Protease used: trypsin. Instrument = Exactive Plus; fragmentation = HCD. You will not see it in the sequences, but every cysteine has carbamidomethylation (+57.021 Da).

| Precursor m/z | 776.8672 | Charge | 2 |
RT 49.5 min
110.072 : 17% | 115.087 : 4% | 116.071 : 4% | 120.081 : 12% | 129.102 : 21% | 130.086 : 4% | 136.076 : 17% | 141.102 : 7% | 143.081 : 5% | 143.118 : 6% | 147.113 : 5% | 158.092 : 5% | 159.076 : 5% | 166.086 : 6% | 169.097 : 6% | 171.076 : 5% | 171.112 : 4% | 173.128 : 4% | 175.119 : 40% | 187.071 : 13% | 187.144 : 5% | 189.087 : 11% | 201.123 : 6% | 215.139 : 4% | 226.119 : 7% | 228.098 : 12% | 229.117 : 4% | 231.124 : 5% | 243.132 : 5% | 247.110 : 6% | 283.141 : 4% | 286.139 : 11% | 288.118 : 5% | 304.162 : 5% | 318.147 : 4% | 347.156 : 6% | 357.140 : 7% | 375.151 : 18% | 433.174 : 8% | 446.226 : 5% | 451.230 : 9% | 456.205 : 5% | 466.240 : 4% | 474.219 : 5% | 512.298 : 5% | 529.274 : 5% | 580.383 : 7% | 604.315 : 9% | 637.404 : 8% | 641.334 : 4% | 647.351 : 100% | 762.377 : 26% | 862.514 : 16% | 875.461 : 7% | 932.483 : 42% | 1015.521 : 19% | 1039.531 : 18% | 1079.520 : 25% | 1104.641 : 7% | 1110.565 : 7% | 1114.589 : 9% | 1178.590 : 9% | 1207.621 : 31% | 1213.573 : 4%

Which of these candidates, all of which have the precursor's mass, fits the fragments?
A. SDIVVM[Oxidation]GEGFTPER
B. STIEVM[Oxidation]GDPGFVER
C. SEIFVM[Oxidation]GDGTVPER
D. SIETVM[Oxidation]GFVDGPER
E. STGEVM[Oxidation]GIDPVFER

The answer is E, STGEVM[Oxidation]GIDPVFER. b and y ions matched in the spectrum: 2 for A, 3 for B, 2 for C, 3 for D and 12 for E.

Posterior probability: 99%
Annotation: y5 = 647.351 | y8 = 932.483 | y1 = 175.119 | y6 = 762.377 | y9 = 1079.520 | y9-CH4SO = 1015.521 | b4 = 375.151 | int GE = 187.071 | imm F = 120.081 | b3-H2O = 228.098 | int GEV = 286.139 | b2 = 189.087 | y10-CH4SO = 1114.589 | y3 = 451.230 | y10 = 1178.590 | int GEVM[Oxidation] = 433.174 | b4-H2O = 357.140 | y7 = 875.461 | int GI-CO = 143.118 | a4 = 347.156 | int EV-CO = 201.123 | int VM[Oxidation] = 247.110 | int TG = 159.076 | y2 = 304.162 | b5 = 474.219 | int TGE = 288.118 | b2-H2O = 171.076 | b5-H2O = 456.205 | y1-NH3 = 158.092 | a5 = 446.226 | int GI = 171.112 | int M[Oxidation]GI = 318.147 | int EV = 229.117